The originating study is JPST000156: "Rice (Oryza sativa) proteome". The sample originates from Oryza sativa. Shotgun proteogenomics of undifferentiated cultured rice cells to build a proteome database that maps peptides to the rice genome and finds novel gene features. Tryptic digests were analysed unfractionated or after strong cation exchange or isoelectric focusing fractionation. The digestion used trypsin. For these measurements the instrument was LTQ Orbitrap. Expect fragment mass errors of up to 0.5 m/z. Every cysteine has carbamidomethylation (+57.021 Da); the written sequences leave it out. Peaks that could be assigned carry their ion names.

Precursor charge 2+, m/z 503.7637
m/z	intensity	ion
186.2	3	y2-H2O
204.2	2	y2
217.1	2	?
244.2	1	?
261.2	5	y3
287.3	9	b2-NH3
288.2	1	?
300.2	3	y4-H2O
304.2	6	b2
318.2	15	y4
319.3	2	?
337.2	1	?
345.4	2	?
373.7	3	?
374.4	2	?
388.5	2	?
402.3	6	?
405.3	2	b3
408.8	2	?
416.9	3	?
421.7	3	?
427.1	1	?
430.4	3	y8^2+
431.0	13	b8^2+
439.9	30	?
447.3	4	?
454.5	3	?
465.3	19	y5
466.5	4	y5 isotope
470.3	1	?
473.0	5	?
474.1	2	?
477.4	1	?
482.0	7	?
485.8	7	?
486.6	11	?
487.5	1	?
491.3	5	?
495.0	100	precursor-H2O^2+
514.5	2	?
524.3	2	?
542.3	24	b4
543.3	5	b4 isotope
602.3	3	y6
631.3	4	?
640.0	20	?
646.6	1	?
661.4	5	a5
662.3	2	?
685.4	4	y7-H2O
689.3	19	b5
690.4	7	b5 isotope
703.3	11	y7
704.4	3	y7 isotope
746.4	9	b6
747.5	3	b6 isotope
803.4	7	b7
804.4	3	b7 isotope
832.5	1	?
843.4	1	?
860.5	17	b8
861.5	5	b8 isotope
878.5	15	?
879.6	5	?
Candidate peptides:
* FRTHFGGGK: 0.99
PTMs: none | Molecular formula: C46H67N15O11 | Theoretical neutral mass: 1005.5144 Da | Intensity explained: 65% | Observed mass: 1005.513 Da | Stretches of unproven order: none